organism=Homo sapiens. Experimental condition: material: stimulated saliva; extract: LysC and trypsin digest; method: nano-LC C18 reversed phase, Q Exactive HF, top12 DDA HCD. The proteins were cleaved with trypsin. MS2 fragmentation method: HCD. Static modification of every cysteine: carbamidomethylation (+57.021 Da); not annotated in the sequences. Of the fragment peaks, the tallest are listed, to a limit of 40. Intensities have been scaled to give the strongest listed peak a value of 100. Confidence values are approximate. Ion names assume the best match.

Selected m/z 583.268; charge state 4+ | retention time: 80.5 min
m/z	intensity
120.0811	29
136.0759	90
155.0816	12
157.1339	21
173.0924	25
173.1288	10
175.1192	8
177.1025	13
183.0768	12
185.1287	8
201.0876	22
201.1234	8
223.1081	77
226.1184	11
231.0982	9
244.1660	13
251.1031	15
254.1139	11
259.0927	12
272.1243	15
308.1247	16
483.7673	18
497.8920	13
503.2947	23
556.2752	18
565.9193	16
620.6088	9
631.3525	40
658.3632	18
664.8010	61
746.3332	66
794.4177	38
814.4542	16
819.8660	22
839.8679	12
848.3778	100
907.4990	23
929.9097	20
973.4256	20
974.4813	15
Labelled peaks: 244.1660 = y2 +PK, 658.3632 = y7, 814.4542 = y9 +GV, 974.4813 = y10 +C, 556.2752 = y11^2+ +H, 664.8010 = y13^2+ +GC, 746.3332 = y14^2+ +Y, 497.8920 = y14^3+, 819.8660 = y15^2+ +F, 848.3778 = y16^2+ +G, 565.9193 = y16^3+, 929.9097 = y17^2+ +Y, 973.4256 = y18^2+ +S, 201.0876 = b2 +EA, 272.1243 = b3 +A, 839.8679 = y16-17^2+, 183.0768 = b2-18, 254.1139 = b3-18, 173.0924 = a2, 157.1339 = int AL-28, 173.1288 = int LS-28, 185.1287 = int AL, 201.1234 = int LS, 223.1081 = int SY-28, 251.1031 = int SY, 308.1247 = int SYG, 120.0811 = imm F, 136.0759 = imm Y
Peptide candidates:
- EAALSYGFYGCHCGVGGRGSPK (99%)
PTMs: only the fixed ones; Formula: C100H148N30O31S2; Intensity explained: 78%; Bond coverage: 13 of 21; Measured neutral mass: 2329.043 Da; Order not fixed by the main ion series: E1-A2, G10-C11, G14-V15, G16-S20, P21-K22